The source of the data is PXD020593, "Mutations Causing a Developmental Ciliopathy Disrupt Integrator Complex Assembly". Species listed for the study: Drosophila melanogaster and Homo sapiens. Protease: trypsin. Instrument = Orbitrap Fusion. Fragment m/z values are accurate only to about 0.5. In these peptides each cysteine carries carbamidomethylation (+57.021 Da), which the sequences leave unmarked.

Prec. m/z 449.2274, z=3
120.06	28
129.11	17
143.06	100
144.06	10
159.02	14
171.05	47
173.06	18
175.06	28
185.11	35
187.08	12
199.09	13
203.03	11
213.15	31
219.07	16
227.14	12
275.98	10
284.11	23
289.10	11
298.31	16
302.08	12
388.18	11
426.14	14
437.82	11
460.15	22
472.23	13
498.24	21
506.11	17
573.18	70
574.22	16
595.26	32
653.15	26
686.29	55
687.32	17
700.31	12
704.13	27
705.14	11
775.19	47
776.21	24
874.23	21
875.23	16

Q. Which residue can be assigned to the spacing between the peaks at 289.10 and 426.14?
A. Gap: 137.04 | Match: histidine (H) | Residue mass: 137.06

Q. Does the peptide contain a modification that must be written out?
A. None.

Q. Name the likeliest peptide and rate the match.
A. GLDSVVAMFHNR
Conf.: 99%
Also possible: none

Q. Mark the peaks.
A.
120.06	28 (immonium F)
129.11	17 (n/a)
143.06	100 (a2+)
144.06	10 (n/a)
159.02	14 (n/a)
171.05	47 (b2+)
173.06	18 (n/a)
175.06	28 (y1+)
185.11	35 (n/a)
187.08	12 (n/a)
199.09	13 (n/a)
203.03	11 (n/a)
213.15	31 (n/a)
219.07	16 (n/a)
227.14	12 (n/a)
275.98	10 (n/a)
284.11	23 (n/a)
289.10	11 (y2+)
298.31	16 (n/a)
302.08	12 (n/a)
388.18	11 (y6++)
426.14	14 (y3+)
437.82	11 (y7++)
460.15	22 (n/a)
472.23	13 (b5+)
498.24	21 (n/a)
506.11	17 (n/a)
573.18	70 (y4+)
574.22	16 (y4+ 13C)
595.26	32 (n/a)
653.15	26 (n/a)
686.29	55 (y5-H2O+)
687.32	17 (y5-H2O+ 13C)
700.31	12 (n/a)
704.13	27 (y5+)
705.14	11 (y5+ 13C)
775.19	47 (y6+)
776.21	24 (y6+ 13C)
874.23	21 (y7+)
875.23	16 (n/a)

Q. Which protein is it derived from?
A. Double parked, isoform A (dup, Q7JVY2, Drosophila melanogaster), residues 331 to 342.

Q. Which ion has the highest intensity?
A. Ion: a2+. m/z: 143.06. Corresponds to the first 2 residues (GL), charge 1+, minus CO.

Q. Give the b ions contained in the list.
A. b2 and b5.